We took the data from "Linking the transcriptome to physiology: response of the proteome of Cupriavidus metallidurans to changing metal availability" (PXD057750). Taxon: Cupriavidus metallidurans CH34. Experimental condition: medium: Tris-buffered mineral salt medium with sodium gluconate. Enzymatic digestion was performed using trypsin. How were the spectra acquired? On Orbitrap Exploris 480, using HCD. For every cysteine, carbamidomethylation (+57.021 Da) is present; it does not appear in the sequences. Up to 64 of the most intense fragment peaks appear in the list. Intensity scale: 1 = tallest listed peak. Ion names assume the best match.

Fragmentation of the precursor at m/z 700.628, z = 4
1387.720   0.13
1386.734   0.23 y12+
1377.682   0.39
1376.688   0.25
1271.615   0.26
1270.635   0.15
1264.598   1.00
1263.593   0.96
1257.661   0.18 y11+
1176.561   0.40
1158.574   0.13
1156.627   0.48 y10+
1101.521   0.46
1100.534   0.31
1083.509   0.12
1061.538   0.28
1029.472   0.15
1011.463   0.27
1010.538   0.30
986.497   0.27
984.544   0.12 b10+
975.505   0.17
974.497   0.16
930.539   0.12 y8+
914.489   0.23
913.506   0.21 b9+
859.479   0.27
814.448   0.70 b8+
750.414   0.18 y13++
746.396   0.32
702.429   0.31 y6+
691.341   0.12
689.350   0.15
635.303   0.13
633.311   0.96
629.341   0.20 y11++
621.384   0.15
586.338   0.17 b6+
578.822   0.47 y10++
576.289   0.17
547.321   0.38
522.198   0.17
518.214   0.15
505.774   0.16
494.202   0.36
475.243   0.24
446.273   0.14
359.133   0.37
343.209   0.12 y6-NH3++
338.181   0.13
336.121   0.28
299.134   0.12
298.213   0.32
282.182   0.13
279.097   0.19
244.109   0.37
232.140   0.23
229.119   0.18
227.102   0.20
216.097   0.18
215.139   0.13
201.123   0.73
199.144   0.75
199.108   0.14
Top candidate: KVMVGAIDVATNTIETPEEVANTLRK, probability 90%
Chemical formula: C120H207N33O41S
Bond coverage: 10 of 25
Protein match: 5-methyltetrahydropteroyltriglutamate-homocysteine methyltransferase (metE, Q1LD42)
Measured neutral mass: 2798.483 Da
Another precursor seems to contribute: SIYDGWISDSDLIGTHYR [z=3] - 201.123 -> b2+, 338.181 -> y2+, 475.243 -> y3+, 576.289 -> y4+, 633.311 -> y5+, 746.396 -> y6+, 859.479 -> y7+, 1061.538 -> y9+, 1176.561 -> y10+, 1263.593 -> y11+, 1376.688 -> y12+